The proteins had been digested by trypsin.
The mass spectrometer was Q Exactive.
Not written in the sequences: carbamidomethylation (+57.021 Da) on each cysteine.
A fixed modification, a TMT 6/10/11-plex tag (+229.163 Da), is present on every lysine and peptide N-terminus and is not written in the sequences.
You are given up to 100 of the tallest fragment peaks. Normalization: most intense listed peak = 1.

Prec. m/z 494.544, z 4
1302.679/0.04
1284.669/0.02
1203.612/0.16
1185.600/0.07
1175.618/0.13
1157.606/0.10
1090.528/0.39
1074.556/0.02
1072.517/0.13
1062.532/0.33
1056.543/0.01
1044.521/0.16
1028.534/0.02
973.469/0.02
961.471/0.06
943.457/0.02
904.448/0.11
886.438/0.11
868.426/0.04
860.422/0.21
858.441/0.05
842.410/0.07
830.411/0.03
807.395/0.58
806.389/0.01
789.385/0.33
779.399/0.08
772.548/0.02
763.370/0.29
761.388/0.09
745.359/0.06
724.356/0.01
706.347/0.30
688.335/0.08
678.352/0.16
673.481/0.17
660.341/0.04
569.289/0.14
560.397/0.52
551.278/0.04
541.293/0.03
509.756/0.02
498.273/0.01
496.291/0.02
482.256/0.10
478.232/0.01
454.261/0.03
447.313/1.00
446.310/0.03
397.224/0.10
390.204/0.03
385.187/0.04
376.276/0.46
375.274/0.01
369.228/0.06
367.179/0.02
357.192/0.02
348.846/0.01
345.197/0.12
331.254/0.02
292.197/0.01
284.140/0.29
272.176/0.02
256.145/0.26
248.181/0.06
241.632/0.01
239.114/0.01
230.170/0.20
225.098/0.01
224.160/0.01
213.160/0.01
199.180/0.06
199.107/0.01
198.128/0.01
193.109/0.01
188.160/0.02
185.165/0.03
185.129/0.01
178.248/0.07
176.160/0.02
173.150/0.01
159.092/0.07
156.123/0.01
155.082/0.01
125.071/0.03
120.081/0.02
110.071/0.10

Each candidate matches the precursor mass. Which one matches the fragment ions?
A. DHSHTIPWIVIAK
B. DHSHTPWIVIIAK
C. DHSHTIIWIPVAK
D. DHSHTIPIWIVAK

The peptide is DHSHTPWIVIIAK (B).

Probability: 99%
Explained peaks:
110.071,Imm-H
159.092,Imm-W
185.129,IA internal
185.165,IV-CO internal
199.107,TP internal
213.160,IV internal
224.160,y2++
225.098,HS internal
230.170,whole tag
239.114,HT internal
241.632,b2++
256.145,PW-CO internal
284.140,PW internal
345.197,b1
367.179,TPW-H2O internal
376.276,y1
385.187,TPW internal
397.224,PWI internal
447.313,y2
454.261,a2
482.256,b2
496.291,PWIV internal
498.273,TPWI internal
541.293,a3
551.278,b3-H2O
560.397,y3
569.289,b3
673.481,y4
678.352,a4
688.335,b4-H2O
706.347,b4
772.548,y5
779.399,a5
789.385,b5-H2O
807.395,b5
886.438,b6-H2O
904.448,b6
1062.532,a7
1072.517,b7-H2O
1090.528,b7
1175.618,a8
1185.600,b8-H2O
1203.612,b8
1284.669,b9-H2O
1302.679,b9